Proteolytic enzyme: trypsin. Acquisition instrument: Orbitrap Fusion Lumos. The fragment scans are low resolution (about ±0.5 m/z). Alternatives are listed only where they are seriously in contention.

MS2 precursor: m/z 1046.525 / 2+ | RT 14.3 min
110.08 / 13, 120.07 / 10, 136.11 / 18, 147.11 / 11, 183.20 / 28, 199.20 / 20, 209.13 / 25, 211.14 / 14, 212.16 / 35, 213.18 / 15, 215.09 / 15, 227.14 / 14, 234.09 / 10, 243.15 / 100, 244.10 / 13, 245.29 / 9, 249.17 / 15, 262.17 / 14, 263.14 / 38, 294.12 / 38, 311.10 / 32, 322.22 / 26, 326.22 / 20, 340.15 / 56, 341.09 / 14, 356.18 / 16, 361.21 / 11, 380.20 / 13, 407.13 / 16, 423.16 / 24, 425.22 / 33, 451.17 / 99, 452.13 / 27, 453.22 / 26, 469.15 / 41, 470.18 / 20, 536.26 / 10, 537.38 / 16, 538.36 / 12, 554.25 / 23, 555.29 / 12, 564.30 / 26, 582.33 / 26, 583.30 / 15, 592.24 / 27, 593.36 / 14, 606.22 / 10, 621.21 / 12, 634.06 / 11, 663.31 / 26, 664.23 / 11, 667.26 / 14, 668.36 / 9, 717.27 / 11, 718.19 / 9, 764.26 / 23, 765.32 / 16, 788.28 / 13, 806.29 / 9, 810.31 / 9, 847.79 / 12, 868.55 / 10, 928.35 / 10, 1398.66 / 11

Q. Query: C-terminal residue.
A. Lysine, written K.

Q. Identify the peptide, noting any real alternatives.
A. EPIEILPNVC(+57.02)YTAC(+57.02)ATLK (prob. 99%)

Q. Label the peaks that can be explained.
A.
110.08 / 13 n/a, 120.07 / 10 n/a, 136.11 / 18 imm Y, 147.11 / 11 y1, 183.20 / 28 n/a, 199.20 / 20 a2, 209.13 / 25 b2-18, 211.14 / 14 n/a, 212.16 / 35 n/a, 213.18 / 15 n/a, 215.09 / 15 n/a, 227.14 / 14 b2, 234.09 / 10 n/a, 243.15 / 100 y2-17, 244.10 / 13 n/a, 245.29 / 9 n/a, 249.17 / 15 n/a, 262.17 / 14 n/a, 263.14 / 38 n/a, 294.12 / 38 n/a, 311.10 / 32 n/a, 322.22 / 26 b3-18, 326.22 / 20 n/a, 340.15 / 56 b3, 341.09 / 14 n/a, 356.18 / 16 n/a, 361.21 / 11 y3, 380.20 / 13 n/a, 407.13 / 16 n/a, 423.16 / 24 n/a, 425.22 / 33 n/a, 451.17 / 99 b4-18, 452.13 / 27 b4-18 M+1, 453.22 / 26 n/a, 469.15 / 41 b4, 470.18 / 20 n/a, 536.26 / 10 n/a, 537.38 / 16 n/a, 538.36 / 12 n/a, 554.25 / 23 a5, 555.29 / 12 n/a, 564.30 / 26 b5-18, 582.33 / 26 b5, 583.30 / 15 n/a, 592.24 / 27 y5, 593.36 / 14 n/a, 606.22 / 10 n/a, 621.21 / 12 n/a, 634.06 / 11 n/a, 663.31 / 26 y6, 664.23 / 11 y6 M+1, 667.26 / 14 a6, 668.36 / 9 n/a, 717.27 / 11 n/a, 718.19 / 9 n/a, 764.26 / 23 y7, 765.32 / 16 n/a, 788.28 / 13 n/a, 806.29 / 9 n/a, 810.31 / 9 n/a, 847.79 / 12 n/a, 868.55 / 10 n/a, 928.35 / 10 n/a, 1398.66 / 11 n/a

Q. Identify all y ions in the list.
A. y1, y3, y5, y6 and y7.